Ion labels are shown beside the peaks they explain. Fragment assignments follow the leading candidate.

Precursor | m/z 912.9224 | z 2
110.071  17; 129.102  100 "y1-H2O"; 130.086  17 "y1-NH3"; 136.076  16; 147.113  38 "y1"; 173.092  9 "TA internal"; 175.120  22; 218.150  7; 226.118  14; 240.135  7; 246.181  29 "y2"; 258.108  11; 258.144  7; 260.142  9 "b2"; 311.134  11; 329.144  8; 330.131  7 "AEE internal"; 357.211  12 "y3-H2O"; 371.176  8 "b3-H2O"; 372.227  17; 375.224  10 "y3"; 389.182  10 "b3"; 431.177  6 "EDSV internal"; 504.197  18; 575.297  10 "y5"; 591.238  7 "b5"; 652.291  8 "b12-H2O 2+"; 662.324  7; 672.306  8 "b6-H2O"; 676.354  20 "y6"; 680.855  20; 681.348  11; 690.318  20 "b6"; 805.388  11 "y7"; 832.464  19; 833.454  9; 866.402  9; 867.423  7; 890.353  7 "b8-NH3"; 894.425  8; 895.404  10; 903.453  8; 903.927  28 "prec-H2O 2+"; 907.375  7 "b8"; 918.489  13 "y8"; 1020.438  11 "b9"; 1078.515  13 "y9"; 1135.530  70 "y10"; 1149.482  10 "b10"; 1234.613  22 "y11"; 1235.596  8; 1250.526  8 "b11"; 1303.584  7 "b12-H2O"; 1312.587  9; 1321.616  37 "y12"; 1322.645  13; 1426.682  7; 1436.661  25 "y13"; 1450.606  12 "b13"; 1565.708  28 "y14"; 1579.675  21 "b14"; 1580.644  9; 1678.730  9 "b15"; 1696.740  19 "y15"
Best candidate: KMEDSVGC[Carbamidomethyl]LETAEEVK - 0.99
Molecular formula: C74H125N19O30S2 | Protein: Myosin-9 (MYH9, P35579) | Protein's organism: Homo sapiens | Measured neutral mass: 1823.830 Da

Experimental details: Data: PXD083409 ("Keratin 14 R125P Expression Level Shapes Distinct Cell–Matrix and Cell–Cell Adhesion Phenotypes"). The sample analysed here came from Homo sapiens. Recorded for this sample: material: integrin adhesion complexes from keratinocytes; time: 72 h culture; extract: DTBP-crosslinked integrin adhesion complex isolation, in-gel trypsin digestion. Proteolysis: trypsin. These spectra were measured on Q Exactive HF.